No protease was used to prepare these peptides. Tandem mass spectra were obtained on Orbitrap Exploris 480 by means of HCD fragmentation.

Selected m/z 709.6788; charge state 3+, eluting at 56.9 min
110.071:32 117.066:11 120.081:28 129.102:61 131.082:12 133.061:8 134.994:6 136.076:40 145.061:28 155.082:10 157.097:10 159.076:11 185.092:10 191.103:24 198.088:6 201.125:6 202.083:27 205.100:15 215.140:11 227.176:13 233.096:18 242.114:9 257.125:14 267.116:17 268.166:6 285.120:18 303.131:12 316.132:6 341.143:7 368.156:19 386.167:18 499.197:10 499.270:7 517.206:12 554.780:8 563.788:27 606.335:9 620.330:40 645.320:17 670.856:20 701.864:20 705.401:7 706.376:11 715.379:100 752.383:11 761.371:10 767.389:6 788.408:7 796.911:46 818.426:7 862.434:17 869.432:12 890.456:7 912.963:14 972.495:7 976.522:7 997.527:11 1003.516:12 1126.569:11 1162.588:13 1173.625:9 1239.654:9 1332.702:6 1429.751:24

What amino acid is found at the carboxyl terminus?
Alanine, A.

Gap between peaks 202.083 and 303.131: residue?
The two peaks differ by 101.048; this matches threonine (T), residue mass 101.048.

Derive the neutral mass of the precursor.
Take the m/z, subtract 1.00728, multiply what remains by 3, and you get 2126.015 Da.

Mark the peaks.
[(715.379, "y_13 2+"), (796.911, "y_14 2+"), (136.076, "immonium Y"), (145.061, "b_2"), (202.083, "b_3"), (1429.751, "y_13"), (191.103, "y_2"), (386.167, "b_5-H2O"), (285.120, "b_4-H2O"), (233.096, "internal TM"), (862.434, "y_15 2+"), (205.100, "internal TM-CO"), (912.963, "y_16 2+"), (1162.588, "y_10"), (303.131, "b_4"), (517.206, "b_6-H2O"), (131.082, "internal GT-CO"), (215.140, "internal IT"), (706.376, "y_13-H2O 2+"), (159.076, "internal GT"), (117.066, "a_2"), (155.082, "internal PG"), (976.522, "y_8"), (1332.702, "y_12"), (268.166, "internal PGI")]

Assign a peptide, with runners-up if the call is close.
SGGTTMYPGIADRMQKEITA
Reliability: 0.99

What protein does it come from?
Actin, cytoplasmic 2 (ACTG1, P63261, Homo sapiens), residues 300 to 319 (shared; other genes: 5).